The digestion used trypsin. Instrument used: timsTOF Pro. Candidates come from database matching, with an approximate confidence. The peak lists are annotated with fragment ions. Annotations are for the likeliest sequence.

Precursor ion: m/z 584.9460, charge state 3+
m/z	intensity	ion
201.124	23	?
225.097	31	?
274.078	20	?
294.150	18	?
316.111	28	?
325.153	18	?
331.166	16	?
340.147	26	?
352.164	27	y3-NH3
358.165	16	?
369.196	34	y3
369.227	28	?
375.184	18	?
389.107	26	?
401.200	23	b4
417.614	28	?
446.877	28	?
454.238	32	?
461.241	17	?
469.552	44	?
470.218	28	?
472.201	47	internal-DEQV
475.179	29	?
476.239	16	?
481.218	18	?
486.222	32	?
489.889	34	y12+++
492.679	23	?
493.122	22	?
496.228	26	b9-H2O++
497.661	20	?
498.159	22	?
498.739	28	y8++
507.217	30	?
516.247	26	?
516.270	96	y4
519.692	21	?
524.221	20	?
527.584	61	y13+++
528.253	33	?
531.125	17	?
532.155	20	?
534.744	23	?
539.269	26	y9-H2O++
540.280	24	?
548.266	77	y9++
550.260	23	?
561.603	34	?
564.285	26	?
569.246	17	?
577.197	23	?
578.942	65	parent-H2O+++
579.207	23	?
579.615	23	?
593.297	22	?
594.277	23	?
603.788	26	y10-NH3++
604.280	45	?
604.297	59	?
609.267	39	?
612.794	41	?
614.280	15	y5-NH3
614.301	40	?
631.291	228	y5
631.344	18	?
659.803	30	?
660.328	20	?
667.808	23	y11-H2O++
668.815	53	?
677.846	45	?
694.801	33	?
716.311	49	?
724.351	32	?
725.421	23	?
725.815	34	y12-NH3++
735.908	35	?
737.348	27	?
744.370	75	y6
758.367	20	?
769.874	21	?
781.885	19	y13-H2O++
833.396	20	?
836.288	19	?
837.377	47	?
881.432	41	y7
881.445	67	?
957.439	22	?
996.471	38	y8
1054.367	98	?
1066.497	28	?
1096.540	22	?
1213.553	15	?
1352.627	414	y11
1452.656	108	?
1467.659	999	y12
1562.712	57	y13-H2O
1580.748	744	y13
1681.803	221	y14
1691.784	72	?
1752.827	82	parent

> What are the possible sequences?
{"ATLDEQVDHIDFHGR": "99%"}